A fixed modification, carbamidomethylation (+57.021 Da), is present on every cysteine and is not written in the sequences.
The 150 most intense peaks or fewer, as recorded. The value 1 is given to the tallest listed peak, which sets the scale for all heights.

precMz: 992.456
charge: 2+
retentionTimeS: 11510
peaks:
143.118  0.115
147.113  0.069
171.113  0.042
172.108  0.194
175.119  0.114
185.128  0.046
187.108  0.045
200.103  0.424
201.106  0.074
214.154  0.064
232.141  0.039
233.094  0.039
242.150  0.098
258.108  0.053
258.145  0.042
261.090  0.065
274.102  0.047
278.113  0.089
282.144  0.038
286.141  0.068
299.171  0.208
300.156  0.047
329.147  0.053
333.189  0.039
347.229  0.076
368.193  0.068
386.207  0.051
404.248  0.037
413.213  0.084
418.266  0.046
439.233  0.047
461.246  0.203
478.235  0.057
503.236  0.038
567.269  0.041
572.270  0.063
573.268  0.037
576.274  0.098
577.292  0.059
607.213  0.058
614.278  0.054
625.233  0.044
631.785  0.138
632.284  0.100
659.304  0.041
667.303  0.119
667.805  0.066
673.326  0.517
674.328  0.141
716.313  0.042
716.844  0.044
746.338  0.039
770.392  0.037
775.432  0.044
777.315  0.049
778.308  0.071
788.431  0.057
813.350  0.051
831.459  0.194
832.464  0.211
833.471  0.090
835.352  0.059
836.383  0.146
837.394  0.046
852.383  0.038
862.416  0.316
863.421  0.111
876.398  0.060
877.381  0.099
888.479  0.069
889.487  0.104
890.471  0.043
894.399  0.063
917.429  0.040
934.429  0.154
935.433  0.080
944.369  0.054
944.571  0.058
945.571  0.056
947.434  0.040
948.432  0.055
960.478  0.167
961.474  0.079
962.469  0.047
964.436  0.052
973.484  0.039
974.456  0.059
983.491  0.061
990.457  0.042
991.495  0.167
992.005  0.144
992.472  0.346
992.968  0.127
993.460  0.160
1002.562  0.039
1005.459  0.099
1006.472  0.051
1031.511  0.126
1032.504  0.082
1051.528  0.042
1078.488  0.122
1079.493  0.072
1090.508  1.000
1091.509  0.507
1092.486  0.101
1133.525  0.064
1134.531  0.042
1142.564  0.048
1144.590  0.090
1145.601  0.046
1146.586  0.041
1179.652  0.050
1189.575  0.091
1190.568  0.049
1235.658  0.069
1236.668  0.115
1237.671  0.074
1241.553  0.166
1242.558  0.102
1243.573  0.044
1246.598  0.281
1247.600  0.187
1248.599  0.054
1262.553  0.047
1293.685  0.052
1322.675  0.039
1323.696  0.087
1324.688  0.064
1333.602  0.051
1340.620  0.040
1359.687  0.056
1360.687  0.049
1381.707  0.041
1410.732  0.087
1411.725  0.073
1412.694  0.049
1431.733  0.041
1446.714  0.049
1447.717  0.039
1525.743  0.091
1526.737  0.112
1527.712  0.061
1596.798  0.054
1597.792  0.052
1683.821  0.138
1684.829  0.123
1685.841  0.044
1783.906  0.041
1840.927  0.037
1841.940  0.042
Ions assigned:
| m/z | ion |
|---|---|
| 147.113 | y1 |
| 478.235 | y4 |
| 862.416 | y8 |
| 1090.508 | y10 |
| 1189.575 | y11 |
| 1246.598 | y12 |
| 1359.687 | y13 |
| 1446.714 | y14 |
| 261.090 | b2 |
| 625.233 | b5 |
| 894.399 | b8 |
| 607.213 | b5-H2O |
| 778.308 | b7-NH3 |
| 876.398 | b8-H2O |
| 877.381 | b8-NH3 |
| 233.094 | a2 |
| 258.145 | int SLG |
| 282.144 | int VEA-H2O |
| 300.156 | int VEA |
| 863.421 | y8 isotope |
| 1091.509 | y10 isotope |
| 1190.568 | y11 isotope |
| 1247.600 | y12 isotope |
| 1248.599 | y12 2nd isotope |
| 1360.687 | y13 isotope |
| 1447.717 | y14 isotope |
Sequence: EMYNSLGVPMPGMVEAMK - 99%
Chemical formula: C85H138N20O26S4
Matched intensity: 25%
Order taken from the database: E1-M2, Y3-N4, P9-M10, P11-V14, E15-M17

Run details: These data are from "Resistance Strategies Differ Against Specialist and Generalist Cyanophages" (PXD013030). Conditions of this sample: organism: Synechococcus; treatment: uninfected. Proteins were cut into peptides with trypsin. The fragmentation method was HCD, and the measurements were made on Q Exactive.